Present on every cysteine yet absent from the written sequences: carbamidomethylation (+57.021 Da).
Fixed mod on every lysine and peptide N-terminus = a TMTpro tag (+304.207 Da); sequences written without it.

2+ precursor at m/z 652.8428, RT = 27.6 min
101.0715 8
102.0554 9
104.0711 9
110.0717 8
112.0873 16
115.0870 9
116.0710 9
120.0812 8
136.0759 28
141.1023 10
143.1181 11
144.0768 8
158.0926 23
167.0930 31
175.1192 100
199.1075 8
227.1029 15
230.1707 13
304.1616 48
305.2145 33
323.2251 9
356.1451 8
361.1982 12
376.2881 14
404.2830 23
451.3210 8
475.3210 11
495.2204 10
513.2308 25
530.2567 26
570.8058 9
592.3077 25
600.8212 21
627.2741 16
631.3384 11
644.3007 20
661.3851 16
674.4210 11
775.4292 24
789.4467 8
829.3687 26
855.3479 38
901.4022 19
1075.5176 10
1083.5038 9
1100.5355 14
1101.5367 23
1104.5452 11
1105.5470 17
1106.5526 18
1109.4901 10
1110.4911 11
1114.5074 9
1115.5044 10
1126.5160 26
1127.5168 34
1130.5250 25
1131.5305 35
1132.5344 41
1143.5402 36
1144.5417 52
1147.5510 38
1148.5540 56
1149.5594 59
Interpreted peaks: y1 +R 175.1192, y2 +E 304.1616, y4 +PE 530.2567, y5 +N 644.3007, y8 +AGE 901.4022, b1 +V 404.2830, b2 +A 475.3210, b4 +GE 661.3851, b5 +N 775.4292, y1-17 158.0926, y4-17 513.2308, y5-17 627.2741, a1 376.2881, internal-PEE 356.1451, immonium E 102.0554, immonium R-17 112.0873, whole tag 305.2145
Sequences that fit:
  VAGENPEER 99%
Modifications: only the fixed ones
Chemical formula: C48[13C]7H90N14[15N]2O20
Calculated mass: 1303.6693 Da
Intensity explained: 32%
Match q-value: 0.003
Observed mass: 1303.671 Da

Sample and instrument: Sample from Homo sapiens. Time-resolved IMPRINTS-CETSA was used to profile changes in protein thermal stability and abundance in HEK293 cells treated with urolithin. Cells from three biological replicates treated with DMSO or urolithin for 30 min, 2 h, 6 h and 12 h were heated and multiplexed with TMT16 labels, and each multiplex was fractionated before LC-MS. Sample conditions: strain: HEK293; material: cells; fraction: 18. The proteins were cleaved with trypsin. The spectra come from Q Exactive, and fragmentation was by HCD.